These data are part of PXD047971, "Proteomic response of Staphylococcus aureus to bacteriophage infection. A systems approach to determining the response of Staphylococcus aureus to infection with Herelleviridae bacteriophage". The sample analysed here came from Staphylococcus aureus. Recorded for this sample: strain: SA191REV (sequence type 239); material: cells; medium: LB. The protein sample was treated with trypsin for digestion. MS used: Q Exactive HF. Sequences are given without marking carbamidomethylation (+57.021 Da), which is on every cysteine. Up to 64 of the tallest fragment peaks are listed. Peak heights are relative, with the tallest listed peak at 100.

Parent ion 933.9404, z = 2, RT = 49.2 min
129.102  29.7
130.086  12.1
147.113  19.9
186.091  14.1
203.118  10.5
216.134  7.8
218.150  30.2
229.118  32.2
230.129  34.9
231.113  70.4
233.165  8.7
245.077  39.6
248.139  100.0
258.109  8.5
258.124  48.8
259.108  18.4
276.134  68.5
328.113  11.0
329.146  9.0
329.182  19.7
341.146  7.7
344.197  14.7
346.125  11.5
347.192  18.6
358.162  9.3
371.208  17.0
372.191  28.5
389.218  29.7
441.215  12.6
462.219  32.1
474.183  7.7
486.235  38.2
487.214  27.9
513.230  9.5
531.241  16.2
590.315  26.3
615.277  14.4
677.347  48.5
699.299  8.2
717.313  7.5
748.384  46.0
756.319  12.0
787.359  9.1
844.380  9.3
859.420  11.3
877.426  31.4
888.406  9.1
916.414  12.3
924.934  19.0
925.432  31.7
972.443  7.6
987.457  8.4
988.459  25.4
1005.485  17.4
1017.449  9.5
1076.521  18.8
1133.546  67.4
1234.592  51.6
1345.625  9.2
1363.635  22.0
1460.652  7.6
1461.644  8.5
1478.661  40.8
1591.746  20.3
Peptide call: QFIDETGAQEASKDEAK
Conf.: firm
Competing matches: none close
Modified residues: none | Formula: C78H123N21O32 | Error: +1.0 ppm | Explained intensity: 81% | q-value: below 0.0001 | Order not fixed by the main ion series: Q1-F2
Interpreted peaks:
- 129.102: y1-H2O
- 130.086: y1-NH3
- 147.113: y1
- 216.134: SK internal
- 218.150: y2
- 229.118: ID internal
- 245.077: DE internal
- 248.139: a2
- 258.109: QE internal
- 258.124: b2-H2O
- 259.108: b2-NH3
- 276.134: b2
- 328.113: DET-H2O internal
- 329.146: AQE internal
- 329.182: y3-H2O
- 346.125: DET internal
- 347.192: y3
- 358.162: IDE internal
- 371.208: b3-H2O
- 372.191: b3-NH3
- 389.218: b3
- 462.219: y4
- 486.235: b4-H2O
- 487.214: b4-NH3
- 590.315: y5
- 615.277: b5-H2O
- 677.347: y6
- 717.313: b6-NH3
- 748.384: y7
- 844.380: b8-H2O
- 859.420: y8-H2O
- 877.426: y8
- 924.934: precursor-H2O(2+)
- 925.432: precursor-NH3(2+)
- 972.443: b9-H2O
- 988.459: y9-NH3
- 1005.485: y9
- 1076.521: y10
- 1133.546: y11
- 1234.592: y12
- 1345.625: y13-H2O
- 1363.635: y13
- 1460.652: y14-H2O
- 1461.644: y14-NH3
- 1478.661: y14
- 1591.746: y15